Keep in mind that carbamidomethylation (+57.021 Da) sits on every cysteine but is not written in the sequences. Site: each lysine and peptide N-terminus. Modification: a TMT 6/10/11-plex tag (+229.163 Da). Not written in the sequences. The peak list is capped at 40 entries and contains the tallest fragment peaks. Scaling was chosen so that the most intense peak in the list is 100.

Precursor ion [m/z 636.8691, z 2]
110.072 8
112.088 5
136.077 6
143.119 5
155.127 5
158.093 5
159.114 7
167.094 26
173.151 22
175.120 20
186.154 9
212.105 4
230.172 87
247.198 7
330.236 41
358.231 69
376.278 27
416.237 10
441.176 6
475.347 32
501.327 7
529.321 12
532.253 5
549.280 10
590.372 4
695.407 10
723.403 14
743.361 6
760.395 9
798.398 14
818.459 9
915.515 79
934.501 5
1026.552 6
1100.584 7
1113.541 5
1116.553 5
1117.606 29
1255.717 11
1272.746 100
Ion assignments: y1 +K at 376.278, y2 +V at 475.347, y3 +D at 590.372, y6 +GGN at 818.459, y7 +P at 915.515, b1 +Q at 358.231, b6 at 798.398, a1 at 330.236, precursor at 1272.746, internal PGG at 212.105, internal PGGND at 441.176, intact tag at 230.172
Rank 1: QPGGNDVK, near certain
PTMs: only the fixed ones | Precursor error: -0.2 ppm | Cleavages seen: 5 of 7 | Protein: Sulfate-binding protein (cysP, Q0K9H7) | Protein positions: 168-175 | Protein's organism: Cupriavidus necator | Neutral mass: 1271.724 Da | Order taken from the database: G3-N5

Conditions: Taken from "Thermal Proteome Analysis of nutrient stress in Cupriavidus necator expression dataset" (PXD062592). The analysed material came from Cupriavidus necator H16. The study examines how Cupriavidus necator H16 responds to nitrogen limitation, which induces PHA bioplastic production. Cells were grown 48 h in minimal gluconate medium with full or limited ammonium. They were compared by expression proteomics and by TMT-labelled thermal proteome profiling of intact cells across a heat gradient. Cells lysed in urea or heated over a 30–100 °C gradient then lysed; tryptic digestion, TMT-10plex labelling for thermal profiling; nano-LC C18, 300 min gradient; Q Exactive positive mode, top-12 DDA HCD; MaxQuant search. Sample conditions: strain: H16; material: cells. Protein digestion was performed with trypsin. Instrument: Q Exactive. Where isotope peaks gave a fragment's charge, it was converted to its singly charged m/z.